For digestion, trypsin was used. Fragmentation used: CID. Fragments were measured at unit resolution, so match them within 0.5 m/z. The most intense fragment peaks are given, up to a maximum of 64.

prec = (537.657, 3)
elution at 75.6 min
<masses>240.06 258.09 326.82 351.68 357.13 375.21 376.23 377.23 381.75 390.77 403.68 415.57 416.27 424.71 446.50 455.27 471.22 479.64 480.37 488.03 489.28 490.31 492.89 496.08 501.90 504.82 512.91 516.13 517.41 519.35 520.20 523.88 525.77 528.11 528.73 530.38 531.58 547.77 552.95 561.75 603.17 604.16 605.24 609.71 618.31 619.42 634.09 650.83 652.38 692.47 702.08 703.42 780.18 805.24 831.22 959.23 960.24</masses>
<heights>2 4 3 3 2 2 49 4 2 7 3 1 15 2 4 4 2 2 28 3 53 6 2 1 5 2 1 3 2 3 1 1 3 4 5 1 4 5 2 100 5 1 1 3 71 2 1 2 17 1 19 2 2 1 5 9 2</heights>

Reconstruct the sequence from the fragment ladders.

The precursor ion at m/z 537.657 carries charge 3+, so its neutral mass is 1609.949 Da.

From the C-terminus, the y series, with water plus one proton (19.018) as its origin:
y1 376.23: +357.21 = K(+229.16)
y2 489.28: +113.05 = L/I
y3 652.38: +163.10 = Y
MH+ - last y ion: 958.58 = an unread stretch

The b-ion series, read from the N-terminus, with a start of 1.007 (one proton):
b 603.17: +602.16 = an unread stretch
b 702.08: +98.91 = V
b 831.22: +129.14 = E
b 959.23: +128.01 = Q
From the last b ion up to MH+ less water: 633.72 = an unread stretch

Result: (602.16 Da)VEQYLK(+229.16), incomplete where a mass is shown. Read L as L or I.

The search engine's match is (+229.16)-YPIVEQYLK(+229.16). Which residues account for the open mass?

602.16 = (+229.16)-YPI (calculated 602.363)
The whole peptide comes to 1609.949 Da, against 1609.949 measured.

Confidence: 0.99
Peak assignments: 326.82 y3^2+, 351.68 b4^2+, 376.23 y1, 377.23 y1 isotope, 390.77 y4^2+, 416.27 b5^2+, 455.27 y5^2+, 480.37 b6^2+, 489.28 y2, 561.75 b7^2+ or y7^2+, 603.17 b3, 604.16 b3 isotope, 618.31 b8^2+, 652.38 y3, 702.08 b4, 831.22 b5, 959.23 b6, 960.24 b6 isotope